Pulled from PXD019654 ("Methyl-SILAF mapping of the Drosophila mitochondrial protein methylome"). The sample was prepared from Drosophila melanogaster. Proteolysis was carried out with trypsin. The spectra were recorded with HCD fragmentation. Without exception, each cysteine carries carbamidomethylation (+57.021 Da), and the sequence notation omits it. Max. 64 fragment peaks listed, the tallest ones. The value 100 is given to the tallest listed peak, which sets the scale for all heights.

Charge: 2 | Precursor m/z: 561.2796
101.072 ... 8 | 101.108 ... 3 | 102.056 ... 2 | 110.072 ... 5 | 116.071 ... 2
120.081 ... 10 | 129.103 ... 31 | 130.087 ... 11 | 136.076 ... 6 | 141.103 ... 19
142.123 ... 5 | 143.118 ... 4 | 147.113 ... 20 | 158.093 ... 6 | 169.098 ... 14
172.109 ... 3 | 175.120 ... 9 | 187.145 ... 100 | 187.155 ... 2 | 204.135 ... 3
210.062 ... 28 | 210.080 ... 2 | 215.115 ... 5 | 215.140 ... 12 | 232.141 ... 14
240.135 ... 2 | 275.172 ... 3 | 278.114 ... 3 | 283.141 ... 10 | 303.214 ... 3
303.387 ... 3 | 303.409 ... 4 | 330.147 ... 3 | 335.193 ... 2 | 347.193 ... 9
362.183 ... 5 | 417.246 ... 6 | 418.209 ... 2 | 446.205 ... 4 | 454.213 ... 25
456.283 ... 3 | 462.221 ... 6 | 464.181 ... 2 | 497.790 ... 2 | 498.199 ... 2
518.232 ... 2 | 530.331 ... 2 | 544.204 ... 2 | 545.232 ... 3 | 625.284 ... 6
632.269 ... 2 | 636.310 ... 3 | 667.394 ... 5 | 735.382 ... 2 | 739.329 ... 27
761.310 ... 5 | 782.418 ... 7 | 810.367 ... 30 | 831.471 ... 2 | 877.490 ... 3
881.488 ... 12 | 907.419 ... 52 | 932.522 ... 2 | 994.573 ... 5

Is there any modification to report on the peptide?
No.

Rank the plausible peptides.
- TIPANYDAEK - 99%

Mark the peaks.
187.145: a2, 907.419: y8, 129.103: y1-H2O, 810.367: y7, 739.329: y6, 454.213: y8++, 147.113: y1, 141.103: internal PA-CO, 169.098: internal PA, 215.140: b2, 130.087: y1-NH3, 283.141: internal PAN, 347.193: y3, 136.076: Y immonium, 462.221: y4, 625.284: y5, 446.205: internal PANY, 278.114: internal NY, 101.108: K immonium, 102.056: E immonium, 464.181: internal ANYD, 632.269: internal PANYDA
Probable second peptide in the scan: KLVDHIGNVK/2 at m/z 561.84, with 417.246: y4, 456.283: b4, 530.331: y5, 667.394: y6, 782.418: y7, 877.490: b8, 881.488: y8, 994.573: y9